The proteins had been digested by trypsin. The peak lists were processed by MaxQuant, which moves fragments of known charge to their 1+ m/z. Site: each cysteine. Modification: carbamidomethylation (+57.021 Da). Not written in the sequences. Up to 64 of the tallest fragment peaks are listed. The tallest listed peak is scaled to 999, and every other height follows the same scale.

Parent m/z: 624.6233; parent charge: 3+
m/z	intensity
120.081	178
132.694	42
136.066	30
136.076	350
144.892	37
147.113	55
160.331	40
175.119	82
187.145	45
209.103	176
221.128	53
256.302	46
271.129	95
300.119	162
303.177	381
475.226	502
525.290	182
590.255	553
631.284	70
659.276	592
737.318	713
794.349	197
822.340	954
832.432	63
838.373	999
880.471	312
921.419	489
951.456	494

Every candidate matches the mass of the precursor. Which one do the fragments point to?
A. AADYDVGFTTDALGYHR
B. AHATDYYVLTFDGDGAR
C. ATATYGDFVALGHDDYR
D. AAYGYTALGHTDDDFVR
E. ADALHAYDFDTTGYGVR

B

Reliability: near certain, 99%
Assigned peaks: 175.119: y1, 303.177: y3, 475.226: y5, 590.255: y6, 737.318: y7, 838.373: y8, 951.456: y9, 209.103: b2, 659.276: b6, 822.340: b7, 921.419: b8, 631.284: a6, 794.349: a7, 120.081: immonium F, 136.076: immonium Y